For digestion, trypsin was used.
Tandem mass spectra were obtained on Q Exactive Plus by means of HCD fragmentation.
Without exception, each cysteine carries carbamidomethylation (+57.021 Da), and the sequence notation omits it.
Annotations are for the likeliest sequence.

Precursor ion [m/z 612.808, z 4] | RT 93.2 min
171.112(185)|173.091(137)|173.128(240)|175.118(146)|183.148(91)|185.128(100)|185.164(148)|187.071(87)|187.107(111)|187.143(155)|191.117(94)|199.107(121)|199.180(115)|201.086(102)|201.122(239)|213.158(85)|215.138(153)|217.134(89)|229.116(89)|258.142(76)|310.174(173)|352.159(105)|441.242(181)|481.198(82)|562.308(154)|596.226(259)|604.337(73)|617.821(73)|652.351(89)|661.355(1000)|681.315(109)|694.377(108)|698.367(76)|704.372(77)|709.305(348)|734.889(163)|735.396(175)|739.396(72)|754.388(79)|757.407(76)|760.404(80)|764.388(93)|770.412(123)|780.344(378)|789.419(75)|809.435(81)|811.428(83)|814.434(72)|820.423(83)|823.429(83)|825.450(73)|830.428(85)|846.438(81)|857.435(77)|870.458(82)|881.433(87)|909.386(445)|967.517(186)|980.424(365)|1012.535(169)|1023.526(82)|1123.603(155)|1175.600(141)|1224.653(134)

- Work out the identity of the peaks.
  internal PT-CO 171.112, internal AE-CO 173.091, internal LA 185.128, a2 187.107, internal TL-CO 187.143, internal PT 199.107, internal AE 201.086, internal DL-CO 201.122, internal TL 215.138, internal DL 229.116, internal TGV 258.142, y2 310.174, b3 352.159, y12^3 441.242, b4 481.198, y10^2 562.308, b5 596.226, y12-H2O^2 652.351, y12^2 661.355, a6 681.315, b6 709.305, y13^2 734.889, y13^2 M+1 735.396, y14^2 770.412, b7 780.344, y6 809.435, y16^2 870.458, b8 909.386, y8 967.517, b9 980.424, y10 1123.603, y11 1224.653

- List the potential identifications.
  DVHEDLAEAFPTGVGTRETLYK
Match confidence: 99%

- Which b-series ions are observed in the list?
  b3, b4, b5, b6, b7, b8 and b9.

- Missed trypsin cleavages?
  The sequence shows 1: after R17.

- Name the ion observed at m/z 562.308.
  The signal at m/z 562.308 corresponds to y10^2, namely the last 10 residues (GVGTRETLYK), charge 2+.

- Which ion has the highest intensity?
  It is y12^2 at m/z 661.355: the last 12 residues (PTGVGTRETLYK), charge 2+.